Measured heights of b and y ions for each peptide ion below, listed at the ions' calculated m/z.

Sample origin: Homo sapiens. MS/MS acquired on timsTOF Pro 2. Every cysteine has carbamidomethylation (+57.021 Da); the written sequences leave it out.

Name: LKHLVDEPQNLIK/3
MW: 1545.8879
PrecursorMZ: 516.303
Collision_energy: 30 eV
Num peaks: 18
356.72 60 y6(2+)
373.28 20 y3
379.25 37 b3
418.24 44 b7(2+)
487.32 55 y4
492.33 36 b4
530.79 19 b9(2+)
587.81 35 b10(2+)
591.40 61 b5
615.38 73 y5
644.36 50 b11(2+)
706.42 58 b6
712.44 100 y6
717.41 26 y12(2+)
835.47 28 b7
841.48 38 y7
956.50 21 y8
1055.57 9 y9

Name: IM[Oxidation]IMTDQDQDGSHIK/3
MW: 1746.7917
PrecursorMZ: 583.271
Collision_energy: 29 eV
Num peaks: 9
261.13 92 b2
505.25 80 b4
514.24 84 y9(2+)
541.31 32 y5
606.30 100 b5
687.80 60 y12(2+)
744.34 96 y13(2+)
899.42 51 y8
1243.55 86 y11

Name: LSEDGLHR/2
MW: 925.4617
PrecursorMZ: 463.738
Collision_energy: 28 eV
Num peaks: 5
425.26 63 y3
597.31 70 y5
615.30 42 b6
726.35 60 y6
813.38 100 y7

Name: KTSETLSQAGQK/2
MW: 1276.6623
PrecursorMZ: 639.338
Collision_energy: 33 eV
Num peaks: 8
547.27 22 b5
618.32 66 y6
832.45 35 y8
946.48 72 b9
1003.51 100 b10
1048.53 53 y10
1131.56 67 b11
1149.57 46 y11

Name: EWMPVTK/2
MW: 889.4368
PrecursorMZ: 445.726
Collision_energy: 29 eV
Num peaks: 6
248.16 30 y2
316.13 58 b2
347.23 9 y3
444.28 90 y4
575.32 100 y5
761.40 40 y6

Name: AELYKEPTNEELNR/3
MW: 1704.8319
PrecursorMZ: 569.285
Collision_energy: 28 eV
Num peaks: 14
314.17 43 b3
402.25 99 y3
486.74 100 y8(2+)
531.29 75 y4
605.33 53 b5
615.31 83 y10(2+)
660.33 45 y5
696.84 66 y11(2+)
734.37 57 b6
753.38 91 y12(2+)
774.37 66 y6
932.47 55 b8
972.47 84 y8
1101.52 62 y9